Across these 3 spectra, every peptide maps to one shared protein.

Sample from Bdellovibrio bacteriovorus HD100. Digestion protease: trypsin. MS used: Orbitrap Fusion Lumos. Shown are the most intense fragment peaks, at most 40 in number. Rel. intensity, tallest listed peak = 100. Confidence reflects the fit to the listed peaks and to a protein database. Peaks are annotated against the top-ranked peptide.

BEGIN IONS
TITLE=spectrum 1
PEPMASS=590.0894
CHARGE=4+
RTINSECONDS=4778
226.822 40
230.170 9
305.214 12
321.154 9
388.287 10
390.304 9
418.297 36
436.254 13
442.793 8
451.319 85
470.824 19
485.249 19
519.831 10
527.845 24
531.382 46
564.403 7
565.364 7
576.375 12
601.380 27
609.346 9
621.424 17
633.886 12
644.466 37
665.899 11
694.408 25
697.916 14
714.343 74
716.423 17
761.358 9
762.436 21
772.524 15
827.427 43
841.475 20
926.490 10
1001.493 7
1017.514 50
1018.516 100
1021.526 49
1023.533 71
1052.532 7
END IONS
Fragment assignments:
ion	m/z
y1 +K[+304.2071]	451.319
y3^2+ +GK[+304.2071]	470.824
y4^2+ +N	527.845
y5^2+ +F	601.380
y6^2+ +E	665.899
y7^2+ +T	716.423
b1 +[+304.2071]-M	436.254
b3 +YD	714.343
b4 +I	827.427
b5 +V	926.490
tag ion	305.214
Sequences that fit:
#1 [+304.2071]-MYDIVTEFNGK[+304.2071]K[+304.2071] (99%)

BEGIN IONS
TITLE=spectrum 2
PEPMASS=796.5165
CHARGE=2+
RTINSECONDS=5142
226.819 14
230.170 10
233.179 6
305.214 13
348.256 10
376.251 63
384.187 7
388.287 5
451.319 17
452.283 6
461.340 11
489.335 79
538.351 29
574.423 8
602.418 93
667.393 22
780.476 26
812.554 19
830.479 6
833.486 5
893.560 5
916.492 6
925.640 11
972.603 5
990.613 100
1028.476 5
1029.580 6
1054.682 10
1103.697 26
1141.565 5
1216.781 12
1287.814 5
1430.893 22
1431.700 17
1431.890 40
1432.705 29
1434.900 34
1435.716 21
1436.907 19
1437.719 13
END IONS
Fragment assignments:
ion	m/z
y1 +K[+304.2071]	451.319
y2 +S	538.351
y3 +E	667.393
y4 +L	780.476
y5 +I	893.560
y6 +P	990.613
y7 +L	1103.697
y8 +I	1216.781
b1 +[+304.2071]-A	376.251
b2 +I	489.335
b3 +L	602.418
b5 +PI	812.554
b6 +L	925.640
b7 +E	1054.682
y6-H2O	972.603
a1	348.256
a2	461.340
a3	574.423
tag ion	305.214
Sequences that fit:
#1 [+304.2071]-AILPILESK[+304.2071] (99%)

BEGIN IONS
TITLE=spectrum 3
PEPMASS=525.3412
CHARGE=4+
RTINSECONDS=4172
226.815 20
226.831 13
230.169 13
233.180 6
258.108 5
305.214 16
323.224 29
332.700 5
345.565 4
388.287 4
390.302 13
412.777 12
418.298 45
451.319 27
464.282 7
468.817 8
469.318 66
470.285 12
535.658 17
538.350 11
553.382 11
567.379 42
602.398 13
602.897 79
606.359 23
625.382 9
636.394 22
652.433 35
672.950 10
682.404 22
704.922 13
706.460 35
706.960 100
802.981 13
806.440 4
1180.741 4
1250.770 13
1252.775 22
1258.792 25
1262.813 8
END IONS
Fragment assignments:
ion	m/z
y1 +K[+304.2071]	451.319
y2 +S	538.350
y3 +S	625.382
y4 +G	682.404
b2^2+ +[+304.2071]-SK[+304.2071]	412.777
b3^2+ +L	469.318
b5^2+ +PV	567.379
b6^2+ +A	602.897
b7^2+ +V	652.433
y4-H2O^2+	332.700
tag ion	305.214
Sequences that fit:
#1 [+304.2071]-SK[+304.2071]LPVAVLGSSK[+304.2071] (99%)

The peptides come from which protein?
Probable periplasmic serine endoprotease DegP-like (algY, Q6MJH7).

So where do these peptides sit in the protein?
SKLPVAVLGSSK (158-169), AILPILESK (258-266), MYDIVTEFNGKK (315-326).

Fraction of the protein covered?
covered=33; length=474 residues; coverage=7%